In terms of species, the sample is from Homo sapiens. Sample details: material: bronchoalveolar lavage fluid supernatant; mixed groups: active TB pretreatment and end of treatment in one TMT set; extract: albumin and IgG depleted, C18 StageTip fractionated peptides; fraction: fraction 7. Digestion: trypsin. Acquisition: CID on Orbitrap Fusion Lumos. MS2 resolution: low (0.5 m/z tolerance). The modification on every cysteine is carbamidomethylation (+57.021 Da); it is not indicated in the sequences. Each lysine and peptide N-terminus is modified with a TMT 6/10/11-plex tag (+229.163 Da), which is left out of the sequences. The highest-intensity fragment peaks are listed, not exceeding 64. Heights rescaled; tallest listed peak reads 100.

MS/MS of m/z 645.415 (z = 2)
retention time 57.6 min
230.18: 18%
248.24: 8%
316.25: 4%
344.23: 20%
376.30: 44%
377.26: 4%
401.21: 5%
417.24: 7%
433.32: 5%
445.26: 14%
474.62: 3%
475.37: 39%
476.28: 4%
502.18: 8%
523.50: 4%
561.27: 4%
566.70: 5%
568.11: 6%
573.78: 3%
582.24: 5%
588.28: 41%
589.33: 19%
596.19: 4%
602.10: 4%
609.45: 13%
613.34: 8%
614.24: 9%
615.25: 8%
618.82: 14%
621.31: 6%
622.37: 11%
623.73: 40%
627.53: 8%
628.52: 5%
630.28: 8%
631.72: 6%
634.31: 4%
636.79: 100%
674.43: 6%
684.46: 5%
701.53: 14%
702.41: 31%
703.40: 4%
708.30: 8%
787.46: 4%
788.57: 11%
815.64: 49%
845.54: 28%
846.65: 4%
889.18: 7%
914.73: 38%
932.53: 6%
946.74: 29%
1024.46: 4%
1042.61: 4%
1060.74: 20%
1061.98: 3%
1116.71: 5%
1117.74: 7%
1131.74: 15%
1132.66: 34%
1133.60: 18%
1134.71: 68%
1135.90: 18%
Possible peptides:
* NTGSLIVK, probability 99%
Mods: only the fixed ones
Chemical formula: C52[13C]8H106N12[15N]2O16
Monoisotopic mass: 1288.8120 Da
Ions assigned: [(316.25, "a1"), (344.23, "b1"), (376.30, "y1"), (377.26, "y1 iso1"), (417.24, "a2"), (445.26, "b2"), (475.37, "y2"), (476.28, "y2 iso1"), (502.18, "b3"), (588.28, "y3"), (636.79, "p-H2O++"), (674.43, "a5"), (701.53, "y4"), (702.41, "b5"), (703.40, "b5 iso1"), (787.46, "a6"), (788.57, "y5"), (815.64, "b6"), (845.54, "y6"), (846.65, "y6 iso1"), (914.73, "b7"), (946.74, "y7")]